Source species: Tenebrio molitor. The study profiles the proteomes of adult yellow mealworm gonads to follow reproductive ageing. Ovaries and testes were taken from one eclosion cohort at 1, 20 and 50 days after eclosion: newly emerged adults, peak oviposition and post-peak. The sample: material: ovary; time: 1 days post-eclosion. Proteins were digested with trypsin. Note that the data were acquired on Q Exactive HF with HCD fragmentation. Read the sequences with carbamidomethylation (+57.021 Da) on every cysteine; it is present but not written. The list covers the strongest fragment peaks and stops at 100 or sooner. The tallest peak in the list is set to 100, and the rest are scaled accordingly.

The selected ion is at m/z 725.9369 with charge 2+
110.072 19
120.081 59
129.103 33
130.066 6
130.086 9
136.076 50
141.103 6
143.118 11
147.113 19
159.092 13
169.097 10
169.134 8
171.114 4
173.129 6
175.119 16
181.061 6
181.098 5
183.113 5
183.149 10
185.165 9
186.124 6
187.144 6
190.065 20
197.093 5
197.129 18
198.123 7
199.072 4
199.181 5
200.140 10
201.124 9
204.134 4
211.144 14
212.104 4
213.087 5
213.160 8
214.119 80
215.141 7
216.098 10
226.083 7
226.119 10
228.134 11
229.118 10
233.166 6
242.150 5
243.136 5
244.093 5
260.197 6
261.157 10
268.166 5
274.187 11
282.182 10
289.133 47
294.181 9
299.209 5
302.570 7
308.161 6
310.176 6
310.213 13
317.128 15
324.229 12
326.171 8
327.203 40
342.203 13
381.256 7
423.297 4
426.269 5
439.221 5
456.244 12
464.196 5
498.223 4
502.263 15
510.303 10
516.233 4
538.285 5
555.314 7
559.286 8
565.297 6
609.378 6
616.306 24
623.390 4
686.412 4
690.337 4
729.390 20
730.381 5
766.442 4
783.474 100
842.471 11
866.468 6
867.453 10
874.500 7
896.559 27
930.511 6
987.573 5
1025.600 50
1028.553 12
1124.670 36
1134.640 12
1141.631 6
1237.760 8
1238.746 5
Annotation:
  175.119 y1 +R
  274.187 y2 +V
  783.474 y7
  896.559 y8 +I
  1025.600 y9 +E
  1124.670 y10 +V
  1237.760 y11 +I
  214.119 b2 +VN
  327.203 b3 +I
  426.269 b4 +V
  555.314 b5 +E
  766.442 y7-NH3
  197.093 b2-NH3
  310.176 b3-NH3
  538.285 b5-NH3
  186.124 a2
  299.209 a3
  268.166 internal-IPG
  342.203 internal-IVE
  456.244 internal-NIVE
Peptide: VNIVEIPGILEVR
Confidence in the match: 99%
Modified residues: none | Elemental formula: C66H115N17O19 | Precursor mass error: +2.6 ppm | Explained intensity: 35% | Taxon: Tenebrio molitor | Measured neutral mass: 1449.859 Da | Order not shown by the fragments: V1-N2, P7-E11